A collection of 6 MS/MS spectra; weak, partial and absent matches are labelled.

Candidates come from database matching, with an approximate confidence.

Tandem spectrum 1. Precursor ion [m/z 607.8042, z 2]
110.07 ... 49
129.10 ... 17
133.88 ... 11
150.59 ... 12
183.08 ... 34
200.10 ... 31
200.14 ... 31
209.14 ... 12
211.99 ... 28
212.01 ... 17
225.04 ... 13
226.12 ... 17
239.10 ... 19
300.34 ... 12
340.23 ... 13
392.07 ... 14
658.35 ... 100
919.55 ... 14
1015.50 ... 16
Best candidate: AQDELPQSAAGK
Assignment confidence: low, 60%
Labelled peaks: 129.10 (y1-H2O), 183.08 (b2-NH3), 200.10 (b2), 658.35 (y7), 1015.50 (y10)

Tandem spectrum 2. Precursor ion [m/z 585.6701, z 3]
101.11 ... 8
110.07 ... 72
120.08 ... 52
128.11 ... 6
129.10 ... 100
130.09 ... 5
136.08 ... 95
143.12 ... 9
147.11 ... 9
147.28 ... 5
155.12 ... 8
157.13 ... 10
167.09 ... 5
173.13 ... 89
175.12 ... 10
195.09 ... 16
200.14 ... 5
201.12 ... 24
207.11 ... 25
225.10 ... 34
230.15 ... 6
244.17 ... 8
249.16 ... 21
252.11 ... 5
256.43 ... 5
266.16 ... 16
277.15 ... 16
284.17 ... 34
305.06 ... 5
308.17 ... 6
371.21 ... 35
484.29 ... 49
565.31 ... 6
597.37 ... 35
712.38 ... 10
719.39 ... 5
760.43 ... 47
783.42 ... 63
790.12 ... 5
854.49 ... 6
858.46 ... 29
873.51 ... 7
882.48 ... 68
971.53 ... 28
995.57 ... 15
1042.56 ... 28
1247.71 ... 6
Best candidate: SIIGHGFAVIYLISHK
Assignment confidence: very high, 99%
Mods: none | Mass error: +0.3 ppm | Protein: DNA polymerase III PolC-type (polC, P13267)
Labelled peaks: 101.11 (immonium K), 110.07 (immonium H), 120.08 (immonium F), 129.10 (y1-H2O), 130.09 (y1-NH3), 136.08 (immonium Y), 147.11 (y1), 167.09 (internal GH-CO), 173.13 (a2), 195.09 (internal GH), 201.12 (b2), 225.10 (internal SH), 249.16 (internal IY-CO), 252.11 (internal GHG), 266.16 (y2-H2O), 277.15 (internal IY), 284.17 (y2), 308.17 (internal IGH), 371.21 (y3), 484.29 (y4), 565.31 (b6), 597.37 (y5), 712.38 (b7), 760.43 (y6), 783.42 (b8), 854.49 (a9), 873.51 (y7), 882.48 (b9), 995.57 (b10), 1247.71 (y11)

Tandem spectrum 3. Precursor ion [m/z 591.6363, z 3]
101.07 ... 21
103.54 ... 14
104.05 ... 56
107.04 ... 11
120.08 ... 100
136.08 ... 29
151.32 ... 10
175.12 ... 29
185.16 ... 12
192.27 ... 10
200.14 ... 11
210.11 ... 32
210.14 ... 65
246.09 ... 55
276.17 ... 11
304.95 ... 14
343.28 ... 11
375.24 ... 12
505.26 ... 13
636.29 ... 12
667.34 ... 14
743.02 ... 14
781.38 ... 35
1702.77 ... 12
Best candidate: AGLSFQQFINEYVTR
Assignment confidence: high, 90%
Mods: none | Mass error: -1.3 ppm | Protein: DNA helicase IV (helD, O32215)
Labelled peaks: 101.07 (a2), 120.08 (immonium F), 136.08 (immonium Y), 175.12 (y1), 276.17 (y2), 375.24 (y3), 667.34 (y5), 781.38 (y6)

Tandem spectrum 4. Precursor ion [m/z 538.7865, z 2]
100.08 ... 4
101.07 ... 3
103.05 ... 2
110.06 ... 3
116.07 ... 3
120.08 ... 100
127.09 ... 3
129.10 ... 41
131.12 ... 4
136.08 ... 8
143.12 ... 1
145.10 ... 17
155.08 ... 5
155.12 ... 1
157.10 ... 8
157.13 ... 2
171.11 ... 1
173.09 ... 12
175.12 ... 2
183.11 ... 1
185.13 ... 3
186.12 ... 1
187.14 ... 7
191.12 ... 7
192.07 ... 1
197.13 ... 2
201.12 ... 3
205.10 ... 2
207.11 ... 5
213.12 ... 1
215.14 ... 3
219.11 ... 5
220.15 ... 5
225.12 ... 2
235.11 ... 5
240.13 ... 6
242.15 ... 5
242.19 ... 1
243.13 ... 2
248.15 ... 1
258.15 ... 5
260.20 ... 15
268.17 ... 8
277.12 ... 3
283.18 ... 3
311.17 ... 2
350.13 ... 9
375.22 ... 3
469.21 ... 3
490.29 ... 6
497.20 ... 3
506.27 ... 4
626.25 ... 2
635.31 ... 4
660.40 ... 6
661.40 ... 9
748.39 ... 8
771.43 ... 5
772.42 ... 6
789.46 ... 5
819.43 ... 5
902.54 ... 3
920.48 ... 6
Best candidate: EKALEMLDK
Assignment confidence: moderate, 80%
Alternative assignments: EKALEMDLK (very low, 10%)
The order of two neighbouring residues is in doubt.
Labelled peaks, taking the likeliest candidate: 129.10 (y1-H2O), 213.12 (b4-NH3++), 240.13 (b2-H2O), 258.15 (b2), 311.17 (b3-H2O), 375.22 (y3), 506.27 (y4), 635.31 (y5), 748.39 (y6), 819.43 (y7)

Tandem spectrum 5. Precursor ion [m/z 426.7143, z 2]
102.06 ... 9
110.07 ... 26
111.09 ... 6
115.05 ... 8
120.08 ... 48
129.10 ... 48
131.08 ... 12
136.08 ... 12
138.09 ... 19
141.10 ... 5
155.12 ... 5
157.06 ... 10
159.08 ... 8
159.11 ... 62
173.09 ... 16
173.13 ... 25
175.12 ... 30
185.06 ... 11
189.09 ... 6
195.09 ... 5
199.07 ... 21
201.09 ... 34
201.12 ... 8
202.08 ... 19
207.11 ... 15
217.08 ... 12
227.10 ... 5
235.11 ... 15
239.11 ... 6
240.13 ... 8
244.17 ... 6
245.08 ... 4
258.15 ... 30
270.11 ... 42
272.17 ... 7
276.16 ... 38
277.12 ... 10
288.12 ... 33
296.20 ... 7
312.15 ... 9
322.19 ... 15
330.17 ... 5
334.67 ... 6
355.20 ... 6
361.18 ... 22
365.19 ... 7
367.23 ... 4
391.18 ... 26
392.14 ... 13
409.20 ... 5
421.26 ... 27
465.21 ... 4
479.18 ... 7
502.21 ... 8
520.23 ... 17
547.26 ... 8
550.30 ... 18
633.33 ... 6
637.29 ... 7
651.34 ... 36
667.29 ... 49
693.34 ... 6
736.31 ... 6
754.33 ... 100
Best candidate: SNTEVFR
Assignment confidence: high, 85%
Mods: none | Mass error: +0.4 ppm | Protein: Probable oxidoreductase YoaE (yoaE, C0SP82)
Labelled peaks: 102.06 (immonium E), 120.08 (immonium F), 175.12 (y1), 185.06 (b2-NH3), 202.08 (b2), 322.19 (y2), 421.26 (y3), 550.30 (y4), 651.34 (y5)

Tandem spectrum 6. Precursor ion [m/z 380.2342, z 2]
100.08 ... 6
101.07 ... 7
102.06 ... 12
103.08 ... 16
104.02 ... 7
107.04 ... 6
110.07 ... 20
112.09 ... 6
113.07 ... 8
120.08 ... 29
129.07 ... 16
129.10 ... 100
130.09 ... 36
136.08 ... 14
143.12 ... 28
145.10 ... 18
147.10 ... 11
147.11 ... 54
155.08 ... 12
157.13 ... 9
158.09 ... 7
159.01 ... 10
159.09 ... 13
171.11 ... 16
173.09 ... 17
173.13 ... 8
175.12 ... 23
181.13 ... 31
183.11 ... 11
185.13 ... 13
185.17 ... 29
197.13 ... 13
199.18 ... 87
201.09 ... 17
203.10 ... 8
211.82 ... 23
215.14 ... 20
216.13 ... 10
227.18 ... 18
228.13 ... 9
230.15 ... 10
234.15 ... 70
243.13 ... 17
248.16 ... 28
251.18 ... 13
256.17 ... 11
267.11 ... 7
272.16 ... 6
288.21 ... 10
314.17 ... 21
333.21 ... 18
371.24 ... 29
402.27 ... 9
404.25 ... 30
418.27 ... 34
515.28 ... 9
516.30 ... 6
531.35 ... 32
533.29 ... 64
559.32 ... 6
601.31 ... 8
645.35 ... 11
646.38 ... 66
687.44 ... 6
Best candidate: ILEAVSK
Assignment confidence: high, 95%
Mods: none | Mass error: +0.1 ppm | Protein: Phosphate acetyltransferase (pta, P39646)
Labelled peaks: 102.06 (immonium E), 129.10 (y1-H2O), 130.09 (y1-NH3), 147.11 (y1), 199.18 (a2), 216.13 (y2-H2O), 227.18 (b2), 234.15 (y2), 314.17 (internal LEA), 333.21 (y3), 404.25 (y4), 515.28 (y5-H2O), 533.29 (y5), 646.38 (y6)

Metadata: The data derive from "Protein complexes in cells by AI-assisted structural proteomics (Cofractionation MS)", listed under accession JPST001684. Biological source: Bacillus subtilis subsp. subtilis str. 168. Digested with trypsin. These spectra were measured on Q Exactive.